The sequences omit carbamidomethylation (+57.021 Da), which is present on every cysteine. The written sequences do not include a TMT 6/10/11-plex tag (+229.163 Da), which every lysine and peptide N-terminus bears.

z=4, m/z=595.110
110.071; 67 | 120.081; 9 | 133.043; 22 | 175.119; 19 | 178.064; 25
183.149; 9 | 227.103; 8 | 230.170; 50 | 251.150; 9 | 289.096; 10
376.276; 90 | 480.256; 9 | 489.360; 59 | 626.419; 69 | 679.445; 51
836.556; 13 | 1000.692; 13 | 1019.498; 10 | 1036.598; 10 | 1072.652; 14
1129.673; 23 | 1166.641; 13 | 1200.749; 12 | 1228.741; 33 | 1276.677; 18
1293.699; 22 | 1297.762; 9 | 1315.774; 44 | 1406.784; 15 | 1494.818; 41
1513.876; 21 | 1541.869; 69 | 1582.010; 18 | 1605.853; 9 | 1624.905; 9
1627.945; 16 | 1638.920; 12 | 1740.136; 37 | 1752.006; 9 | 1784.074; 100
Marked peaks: 110.071 [immonium H]; 227.103 [internal-PE]; 230.170 [cleaved tag]; 251.150 [internal-IH]; 376.276 [y1]; 489.360 [y2]; 626.419 [y3]; 836.556 [y5]; 1072.652 [b6]; 1129.673 [b7]; 1200.749 [a8]; 1228.741 [b8]; 1297.762 [b9-18]; 1315.774 [b9]; 1513.876 [a11]; 1541.869 [b11]; 1638.920 [b12]; 1752.006 [b13]
Peptide call: ISGNNKGVSPEPIHLK [0.99]
Mods: only the fixed ones; Elemental formula: C98[13C]12H184N25[15N]3O29; Cleavages seen: 9 of 15; Organism: Homo sapiens; Precursor neutral mass: 2376.411 Da; Stretches of unproven order: I1-K6, P10-E11

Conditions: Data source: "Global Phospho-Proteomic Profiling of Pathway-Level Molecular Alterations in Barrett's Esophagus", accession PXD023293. Sampled organism(s): Homo sapiens. Experimental condition: material: esophageal biopsy; multiplexed: Barrett's esophagus, paired adjacent normal and non-Barrett's control biopsies. The peptides come from proteins digested with trypsin. Measured on Q Exactive HF-X. The software merged each recognised isotope cluster into one peak at charge 1.